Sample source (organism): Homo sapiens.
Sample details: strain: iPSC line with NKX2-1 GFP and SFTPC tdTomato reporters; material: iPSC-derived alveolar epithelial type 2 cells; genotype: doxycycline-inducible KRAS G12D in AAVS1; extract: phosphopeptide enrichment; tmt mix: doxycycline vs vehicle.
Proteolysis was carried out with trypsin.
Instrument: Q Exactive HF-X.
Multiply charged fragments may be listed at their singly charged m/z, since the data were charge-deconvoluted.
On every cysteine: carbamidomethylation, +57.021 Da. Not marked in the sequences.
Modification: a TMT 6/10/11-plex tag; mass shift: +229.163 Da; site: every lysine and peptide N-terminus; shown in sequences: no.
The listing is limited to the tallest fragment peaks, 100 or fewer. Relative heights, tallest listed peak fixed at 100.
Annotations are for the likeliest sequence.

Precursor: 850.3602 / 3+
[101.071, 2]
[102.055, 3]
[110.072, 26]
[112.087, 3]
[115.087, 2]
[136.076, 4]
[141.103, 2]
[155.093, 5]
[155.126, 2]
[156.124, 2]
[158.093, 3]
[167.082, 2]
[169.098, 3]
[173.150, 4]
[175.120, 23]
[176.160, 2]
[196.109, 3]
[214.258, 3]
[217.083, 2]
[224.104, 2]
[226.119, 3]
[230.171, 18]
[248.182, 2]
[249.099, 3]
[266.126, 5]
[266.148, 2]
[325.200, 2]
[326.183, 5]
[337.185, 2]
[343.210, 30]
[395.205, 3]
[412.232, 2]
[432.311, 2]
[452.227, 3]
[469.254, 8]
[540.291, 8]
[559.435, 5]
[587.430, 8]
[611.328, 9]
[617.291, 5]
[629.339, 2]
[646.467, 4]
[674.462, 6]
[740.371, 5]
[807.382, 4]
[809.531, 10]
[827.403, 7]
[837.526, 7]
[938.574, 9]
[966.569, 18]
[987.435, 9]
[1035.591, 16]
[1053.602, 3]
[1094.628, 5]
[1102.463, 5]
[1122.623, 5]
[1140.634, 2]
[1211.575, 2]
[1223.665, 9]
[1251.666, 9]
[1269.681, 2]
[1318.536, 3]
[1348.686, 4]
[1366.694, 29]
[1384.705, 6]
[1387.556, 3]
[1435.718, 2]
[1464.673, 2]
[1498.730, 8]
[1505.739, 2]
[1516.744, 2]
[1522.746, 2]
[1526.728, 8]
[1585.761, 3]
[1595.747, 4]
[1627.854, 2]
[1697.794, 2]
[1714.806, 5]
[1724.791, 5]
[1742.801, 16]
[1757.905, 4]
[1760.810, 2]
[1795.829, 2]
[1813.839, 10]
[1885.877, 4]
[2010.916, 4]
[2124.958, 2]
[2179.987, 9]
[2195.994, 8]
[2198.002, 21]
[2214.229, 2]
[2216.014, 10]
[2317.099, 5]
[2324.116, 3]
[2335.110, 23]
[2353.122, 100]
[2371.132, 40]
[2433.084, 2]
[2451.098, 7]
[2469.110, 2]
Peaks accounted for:
- E immonium, 102.06
- R-NH3 immonium, 112.09
- Y immonium, 136.08
- y1-NH3, 158.09
- y1, 175.12
- whole tag, 230.17
- y3-H2O, 325.20
- y3-NH3, 326.18
- y3, 343.21
- y4-H3PO4, 412.23
- y5-H3PO4, 469.25
- y6-H3PO4, 540.29
- a1, 559.44
- b1, 587.43
- y7-H3PO4, 611.33
- a2, 646.47
- b2, 674.46
- y8-H3PO4, 740.37
- b10-H3PO4++, 807.38
- a3, 809.53
- y9-H3PO4, 827.40
- b3, 837.53
- a4, 938.57
- b4, 966.57
- y10-H3PO4, 987.44
- b5-H2O, 1035.59
- b5, 1053.60
- y11-H3PO4, 1102.46
- b6-H3PO4, 1122.62
- b7-H3PO4, 1251.67
- b8-H3PO4, 1366.69
- b8, 1464.67
- b9-H3PO4, 1526.73
- b11-H3PO4, 1742.80
- b12-H3PO4, 1813.84
Sequences that fit: {"KSYESS[Phospho]EDCSEAAGS[Phospho]PAR": "toss-up", "KSYES[Phospho]SEDCSEAAGS[Phospho]PAR": "toss-up"}
Organism: Homo sapiens | Observed mass: 2548.059 Da